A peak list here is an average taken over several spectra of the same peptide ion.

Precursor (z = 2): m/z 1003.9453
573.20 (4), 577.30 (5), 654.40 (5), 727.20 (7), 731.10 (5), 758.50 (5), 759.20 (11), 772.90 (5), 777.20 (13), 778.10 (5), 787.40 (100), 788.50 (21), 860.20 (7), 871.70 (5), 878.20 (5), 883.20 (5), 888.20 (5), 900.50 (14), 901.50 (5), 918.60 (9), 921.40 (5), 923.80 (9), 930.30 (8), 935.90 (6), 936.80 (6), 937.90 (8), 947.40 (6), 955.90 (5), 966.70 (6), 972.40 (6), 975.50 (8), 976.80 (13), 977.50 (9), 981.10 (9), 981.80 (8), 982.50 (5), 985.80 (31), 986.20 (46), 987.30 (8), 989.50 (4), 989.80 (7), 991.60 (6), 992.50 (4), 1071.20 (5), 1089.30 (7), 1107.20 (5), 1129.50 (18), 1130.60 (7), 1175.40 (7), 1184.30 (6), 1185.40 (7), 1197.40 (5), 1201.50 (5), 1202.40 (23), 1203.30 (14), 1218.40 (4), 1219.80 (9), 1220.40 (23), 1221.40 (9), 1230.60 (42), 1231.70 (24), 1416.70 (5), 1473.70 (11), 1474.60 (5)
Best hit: ECDADGWTNDIPICEVVK
Est. probability: 99%
Mods: none | Formula: C85H131N21O31S2 | Explained intensity: 55%
Annotated peaks:
* 577.30 = y5
* 787.40 = y7 +PI
* 900.50 = y8 +I
* 1129.50 = y10 +ND
* 1230.60 = y11 +T
* 1416.70 = y12 +W
* 1473.70 = y13 +G
* 777.20 = b7
* 878.20 = b8 +T
* 1107.20 = b10 +ND
* 1220.40 = b11 +I
* 573.20 = b6-H2O
* 759.20 = b7-H2O
* 860.20 = b8-H2O
* 1089.30 = b10-H2O
* 1202.40 = b11-H2O
* 778.10 = b7 isotope
* 788.50 = y7 isotope
* 901.50 = y8 isotope
* 1130.60 = y10 isotope
* 1203.30 = b11-H2O isotope
* 1221.40 = b11 isotope
* 1231.70 = y11 isotope
* 1474.60 = y13 isotope

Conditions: The sample was sourced from Rattus norvegicus. The method of fragmentation was CID. Fragments were measured at unit resolution, so match them within 0.5 m/z.